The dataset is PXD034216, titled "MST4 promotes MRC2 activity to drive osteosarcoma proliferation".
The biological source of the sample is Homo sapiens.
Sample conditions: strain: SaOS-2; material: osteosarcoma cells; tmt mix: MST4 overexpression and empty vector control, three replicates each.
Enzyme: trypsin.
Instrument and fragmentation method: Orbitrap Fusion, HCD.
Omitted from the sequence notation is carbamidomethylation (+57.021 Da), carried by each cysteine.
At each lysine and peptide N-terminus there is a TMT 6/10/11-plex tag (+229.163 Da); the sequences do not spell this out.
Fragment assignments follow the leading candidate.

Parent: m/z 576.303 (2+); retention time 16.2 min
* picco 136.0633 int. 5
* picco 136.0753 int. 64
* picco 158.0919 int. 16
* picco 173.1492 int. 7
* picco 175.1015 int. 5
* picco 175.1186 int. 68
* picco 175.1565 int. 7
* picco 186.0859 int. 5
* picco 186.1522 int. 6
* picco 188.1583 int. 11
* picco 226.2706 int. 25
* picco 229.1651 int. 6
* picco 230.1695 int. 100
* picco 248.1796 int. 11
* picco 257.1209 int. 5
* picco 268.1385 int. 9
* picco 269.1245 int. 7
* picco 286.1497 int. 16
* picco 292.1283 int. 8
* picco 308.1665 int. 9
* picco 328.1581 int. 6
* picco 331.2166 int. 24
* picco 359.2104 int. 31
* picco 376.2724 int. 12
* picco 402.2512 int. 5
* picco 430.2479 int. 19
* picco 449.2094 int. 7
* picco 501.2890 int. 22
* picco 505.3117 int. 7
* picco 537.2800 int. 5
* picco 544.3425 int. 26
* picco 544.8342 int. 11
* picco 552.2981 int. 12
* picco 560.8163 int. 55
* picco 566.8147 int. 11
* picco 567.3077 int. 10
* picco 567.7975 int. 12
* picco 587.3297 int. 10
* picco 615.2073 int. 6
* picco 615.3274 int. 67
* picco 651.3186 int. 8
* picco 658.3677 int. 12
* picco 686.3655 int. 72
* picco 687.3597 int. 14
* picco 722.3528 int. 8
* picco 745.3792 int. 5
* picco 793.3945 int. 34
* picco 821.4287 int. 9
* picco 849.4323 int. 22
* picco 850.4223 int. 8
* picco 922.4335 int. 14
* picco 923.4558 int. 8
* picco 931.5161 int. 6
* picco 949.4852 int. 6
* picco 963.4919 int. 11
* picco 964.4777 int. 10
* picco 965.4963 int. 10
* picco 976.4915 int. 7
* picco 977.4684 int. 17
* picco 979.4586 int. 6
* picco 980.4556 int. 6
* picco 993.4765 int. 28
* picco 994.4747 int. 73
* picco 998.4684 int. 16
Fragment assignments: 230.1695 -> tag ion, 686.3655 -> b5, 175.1186 -> y1, 615.3274 -> b4, 136.0753 -> immonium Y, 793.3945 -> y7, 359.2104 -> b1, 331.2166 -> a1, 501.2890 -> b3, 849.4323 -> b6, 430.2479 -> b2, 158.0919 -> y1-NH3, 286.1497 -> y2-NH3, 567.7975 -> prec-NH3^2, 658.3677 -> a5, 587.3297 -> a4, 821.4287 -> a6, 722.3528 -> y6, 651.3186 -> y5, 292.1283 -> internal-YQ, 449.2094 -> y3-NH3, 328.1581 -> internal-AANA, 537.2800 -> y4, 402.2512 -> a2, 186.0859 -> internal-AN
Top hit: EAANAYQR 99%
Monoisotopic mass: 1150.5934 Da
Bond coverage: 7 of 7
From protein: Superkiller complex protein 3 (SKIC3, Q6PGP7)
Residues: 998-1005
Taxon: Homo sapiens
Residues whose order the peaks leave open: none